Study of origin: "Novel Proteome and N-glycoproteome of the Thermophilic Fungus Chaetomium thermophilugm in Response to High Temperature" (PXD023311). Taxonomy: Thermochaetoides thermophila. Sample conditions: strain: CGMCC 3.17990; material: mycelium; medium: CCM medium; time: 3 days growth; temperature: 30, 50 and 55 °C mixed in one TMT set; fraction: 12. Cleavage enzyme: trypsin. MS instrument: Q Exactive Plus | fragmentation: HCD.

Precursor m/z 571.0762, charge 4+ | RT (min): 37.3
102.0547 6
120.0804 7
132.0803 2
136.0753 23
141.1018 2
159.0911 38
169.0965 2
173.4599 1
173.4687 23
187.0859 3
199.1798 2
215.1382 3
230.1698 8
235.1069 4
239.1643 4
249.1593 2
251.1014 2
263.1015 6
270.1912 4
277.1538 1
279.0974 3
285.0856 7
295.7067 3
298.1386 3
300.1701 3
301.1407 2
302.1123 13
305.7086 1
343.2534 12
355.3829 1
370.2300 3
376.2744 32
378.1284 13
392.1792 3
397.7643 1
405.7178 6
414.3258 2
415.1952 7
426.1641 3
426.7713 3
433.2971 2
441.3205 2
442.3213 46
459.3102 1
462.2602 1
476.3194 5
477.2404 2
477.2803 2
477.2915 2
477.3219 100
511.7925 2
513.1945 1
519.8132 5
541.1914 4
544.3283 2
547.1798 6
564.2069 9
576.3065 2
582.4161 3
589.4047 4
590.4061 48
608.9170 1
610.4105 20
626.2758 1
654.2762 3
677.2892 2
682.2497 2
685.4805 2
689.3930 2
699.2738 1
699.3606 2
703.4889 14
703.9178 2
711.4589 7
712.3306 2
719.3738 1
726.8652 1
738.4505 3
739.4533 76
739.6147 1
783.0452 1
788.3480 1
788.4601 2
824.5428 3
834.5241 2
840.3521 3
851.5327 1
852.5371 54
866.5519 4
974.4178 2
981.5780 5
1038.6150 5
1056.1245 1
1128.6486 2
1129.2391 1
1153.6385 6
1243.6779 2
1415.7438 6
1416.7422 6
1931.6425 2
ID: (tmt)-LVPAELWDFDYLITK(tmt)
Chance of being right: 99%
Not ruled out: none
Elemental formula: C105[13C]8H171N19[15N]2O28
Explained intensity: 82%
Cleavages seen: 13 of 14
Source protein: glutamate--tRNA ligase (CTHT_0024950, G0S5P0)
Location: 543-557
Order taken from the database: P3-A4
Labelled peaks: 477.3219 is y2 | 739.4533 is b5 | 852.5371 is b6 | 590.4061 is y3 | 442.3213 is b2 | 159.0911 is imm(W) | 376.2744 is y1 | 136.0753 is imm(Y) | 610.4105 is b4 | 703.4889 is y4 | 302.1123 is internal WD | 378.1284 is internal DFD | 343.2534 is b1 | 564.2069 is internal WDFD | 230.1698 is intact tag | 120.0804 is imm(F) | 711.4589 is a5 | 415.1952 is internal LWD | 1416.7422 is b10 isotope | 1415.7438 is b10 | 1153.6385 is b8 | 263.1015 is internal DF | 102.0547 is imm(E) | 1038.6150 is b7 | 981.5780 is y6 | 866.5519 is y5 | 541.1914 is internal DFDY | 235.1069 is internal DF-CO | 239.1643 is y2^2+ | 295.7067 is y3^2+ | 215.1382 is internal IT | 824.5428 is a6 | 582.4161 is a4 | 426.1641 is internal FDY | 279.0974 is internal DY | 298.1386 is internal PAE | 300.1701 is internal LW | 392.1792 is internal DYL | 834.5241 is b6-H2O | 712.3306 is internal PAELWD | 1243.6779 is y8 | 414.3258 is a2 | 251.1014 is internal DY-CO | 1128.6486 is y7 | 141.1018 is internal PA-CO | 685.4805 is y4-H2O | 249.1593 is internal YL-CO | 169.0965 is internal PA | 459.3102 is y2-H2O | 277.1538 is internal YL